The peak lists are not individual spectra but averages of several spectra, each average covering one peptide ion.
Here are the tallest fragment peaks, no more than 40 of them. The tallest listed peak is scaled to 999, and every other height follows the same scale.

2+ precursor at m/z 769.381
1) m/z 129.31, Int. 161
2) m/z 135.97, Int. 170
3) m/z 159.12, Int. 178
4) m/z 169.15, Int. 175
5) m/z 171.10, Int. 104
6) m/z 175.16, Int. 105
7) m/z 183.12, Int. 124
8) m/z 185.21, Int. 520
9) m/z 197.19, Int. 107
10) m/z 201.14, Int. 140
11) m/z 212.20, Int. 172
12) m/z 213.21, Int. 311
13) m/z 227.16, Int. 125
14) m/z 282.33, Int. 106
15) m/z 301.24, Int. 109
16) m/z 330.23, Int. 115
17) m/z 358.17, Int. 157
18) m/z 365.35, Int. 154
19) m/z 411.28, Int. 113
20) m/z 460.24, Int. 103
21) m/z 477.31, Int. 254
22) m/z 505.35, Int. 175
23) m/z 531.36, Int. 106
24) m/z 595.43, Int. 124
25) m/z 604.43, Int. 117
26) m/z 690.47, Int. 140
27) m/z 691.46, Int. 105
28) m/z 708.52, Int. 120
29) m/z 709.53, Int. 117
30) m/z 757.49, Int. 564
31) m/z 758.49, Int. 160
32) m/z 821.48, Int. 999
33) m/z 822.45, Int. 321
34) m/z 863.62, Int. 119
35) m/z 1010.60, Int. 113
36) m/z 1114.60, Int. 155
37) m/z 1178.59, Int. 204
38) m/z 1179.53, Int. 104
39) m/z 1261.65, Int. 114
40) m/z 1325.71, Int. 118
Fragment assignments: 365.35 -> y3, 595.43 -> y5, 821.48 -> y7, 411.28 -> y7++, 1178.59 -> y11, 1325.71 -> y12, 213.21 -> b2, 531.36 -> b6, 201.14 -> y2-NH3, 185.21 -> a2, 159.12 -> imm. W, 822.45 -> y7 iso1, 1179.53 -> y11 iso1
First choice: VLFGGGWPEMVM(ox)AK
Confidence: medium, 80%
Close rivals: VLFGGGWPEM(ox)VMAK [very low, 5%]

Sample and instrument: organism=Zea mays. For these spectra the fragmentation method was HCD. Fragment m/z values are accurate only to about 0.5.